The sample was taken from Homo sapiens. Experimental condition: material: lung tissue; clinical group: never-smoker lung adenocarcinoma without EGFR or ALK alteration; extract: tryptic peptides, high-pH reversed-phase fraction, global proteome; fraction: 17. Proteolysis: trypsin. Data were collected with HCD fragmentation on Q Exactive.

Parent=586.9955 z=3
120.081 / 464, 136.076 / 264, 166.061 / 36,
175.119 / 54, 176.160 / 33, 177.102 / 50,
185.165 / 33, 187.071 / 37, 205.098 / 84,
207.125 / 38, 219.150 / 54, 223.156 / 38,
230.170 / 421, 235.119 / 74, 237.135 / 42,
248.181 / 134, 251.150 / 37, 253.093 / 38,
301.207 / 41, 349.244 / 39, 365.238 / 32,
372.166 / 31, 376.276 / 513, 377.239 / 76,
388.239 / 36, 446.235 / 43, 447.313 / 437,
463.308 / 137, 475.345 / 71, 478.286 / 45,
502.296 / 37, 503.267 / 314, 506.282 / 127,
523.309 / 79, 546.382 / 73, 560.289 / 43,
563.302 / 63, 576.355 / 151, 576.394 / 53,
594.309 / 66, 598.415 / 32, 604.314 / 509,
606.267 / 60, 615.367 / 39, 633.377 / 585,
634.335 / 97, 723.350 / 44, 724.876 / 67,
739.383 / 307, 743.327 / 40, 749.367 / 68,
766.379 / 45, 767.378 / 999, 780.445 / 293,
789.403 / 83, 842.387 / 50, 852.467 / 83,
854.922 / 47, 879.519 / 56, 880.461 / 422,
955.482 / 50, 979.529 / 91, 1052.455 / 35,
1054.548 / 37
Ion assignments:
| m/z | ion |
|---|---|
| 120.081 | imm(F) |
| 136.076 | imm(Y) |
| 177.102 | int FG-28 |
| 187.071 | int GE |
| 205.098 | int FG |
| 230.170 | cleaved tag |
| 301.207 | b1 |
| 376.276 | y1 |
| 388.239 | b2 |
| 447.313 | y2 |
| 503.267 | b3 |
| 576.355 | y3 |
| 604.314 | b4 |
| 615.367 | y4-18 |
| 633.377 | y4 |
| 739.383 | a5 |
| 749.367 | b5-18 |
| 767.378 | b5 |
| 780.445 | y5 |
| 852.467 | a6 |
| 879.519 | y6 |
| 880.461 | b6 |
| 979.529 | b7 |
Best hit: (tmt)-ASDTYIVFGEAK(tmt) (99%)
Elemental formula: C75[13C]8H129N15[15N]2O24; Share of listed intensity explained: 73%; Backbone bonds with an ion: 11 of 11; Protein match: Nascent polypeptide-associated complex subunit alpha (NACA, Q13765); Protein's organism: Homo sapiens; Measured neutral mass: 1757.965 Da; Termini: one end was not made by the enzyme; Order taken from the database: none